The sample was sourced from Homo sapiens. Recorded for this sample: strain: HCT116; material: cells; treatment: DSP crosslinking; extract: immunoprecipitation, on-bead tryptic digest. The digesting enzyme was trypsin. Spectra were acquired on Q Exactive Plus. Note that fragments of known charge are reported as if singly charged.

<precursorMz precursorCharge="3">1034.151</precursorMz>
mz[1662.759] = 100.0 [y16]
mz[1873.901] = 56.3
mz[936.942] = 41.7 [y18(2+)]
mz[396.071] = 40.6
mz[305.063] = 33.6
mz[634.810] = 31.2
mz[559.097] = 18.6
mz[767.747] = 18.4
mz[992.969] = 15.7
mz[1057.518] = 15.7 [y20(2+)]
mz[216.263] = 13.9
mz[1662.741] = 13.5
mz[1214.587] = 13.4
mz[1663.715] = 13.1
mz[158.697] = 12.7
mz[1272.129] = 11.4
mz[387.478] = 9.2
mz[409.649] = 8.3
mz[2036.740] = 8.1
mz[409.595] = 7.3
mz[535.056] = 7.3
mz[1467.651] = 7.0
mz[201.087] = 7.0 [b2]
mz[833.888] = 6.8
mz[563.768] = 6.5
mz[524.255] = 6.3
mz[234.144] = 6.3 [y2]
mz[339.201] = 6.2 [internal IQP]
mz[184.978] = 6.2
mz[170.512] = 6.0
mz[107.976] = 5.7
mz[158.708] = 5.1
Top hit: EAEETNGGAQIQPLPADC[Carbamidomethyl]GISSATEKPDSK (60%)
Measured neutral mass: 3099.431 Da